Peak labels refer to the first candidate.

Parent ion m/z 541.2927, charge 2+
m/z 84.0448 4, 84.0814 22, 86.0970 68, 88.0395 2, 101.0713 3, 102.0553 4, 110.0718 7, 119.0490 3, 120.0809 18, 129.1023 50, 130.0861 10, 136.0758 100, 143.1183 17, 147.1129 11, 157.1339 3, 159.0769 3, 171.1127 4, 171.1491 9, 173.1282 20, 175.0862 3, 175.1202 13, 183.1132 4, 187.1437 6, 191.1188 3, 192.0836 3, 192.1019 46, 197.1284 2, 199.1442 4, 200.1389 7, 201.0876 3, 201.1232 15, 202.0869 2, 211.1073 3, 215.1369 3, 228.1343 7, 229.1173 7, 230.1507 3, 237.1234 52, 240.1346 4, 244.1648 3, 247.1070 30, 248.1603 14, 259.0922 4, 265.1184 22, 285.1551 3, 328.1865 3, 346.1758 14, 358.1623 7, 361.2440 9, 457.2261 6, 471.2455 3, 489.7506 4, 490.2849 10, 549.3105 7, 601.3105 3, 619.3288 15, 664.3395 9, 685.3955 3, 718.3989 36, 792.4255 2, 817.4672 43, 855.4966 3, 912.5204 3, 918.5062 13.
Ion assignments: y1 +K (147.1129); y2 +T (248.1603); y3 +L (361.2440); y4 +E (490.2849); y5 +E (619.3288); y6 +V (718.3989); y7 +V (817.4672); y8 +T (918.5062); b2 +YT (265.1184); y1-18 (129.1023); y1-17 (130.0861); y2-18 (230.1507); b2-18 (247.1070); b3-18 (346.1758); a2 (237.1234); VV-28 internal (171.1491); TV-28 internal (173.1282); TV-18 internal (183.1132); LT-28 internal (187.1437); LT-18 internal (197.1284); VV internal (199.1442); TV internal (201.1232); VE-18 internal (211.1073); LT internal (215.1369); VE internal (229.1173); EE internal (259.0922); VVE internal (328.1865); VEE internal (358.1623); VVEE internal (457.2261); VEEL internal (471.2455); imm(E-18) (84.0448); imm(K-17) (84.0814); imm(L/I) (86.0970); imm(E) (102.0553); imm(Y) (136.0758)
Sequence: YTVVEELTK
Estimated probability: 99%
Other possibilities: none
Modifications: none
Calculated mass: 1080.5703 Da
Error: +0.5 ppm
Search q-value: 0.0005
Observed mass: 1080.571 Da
Order not fixed by the main ion series: none

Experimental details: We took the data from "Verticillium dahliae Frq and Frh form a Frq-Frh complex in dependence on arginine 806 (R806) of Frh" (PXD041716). Sample species: Verticillium dahliae JR2. Experimental condition: strain: JR2; material: mycelium; medium: simulated xylem medium; time: 2 days; extract: GFP pull-down eluate. The protease here was trypsin. Acquired on Q Exactive HF. These are deconvoluted peaks, so an ion of higher charge, the precursor included, can appear at its 1+ m/z.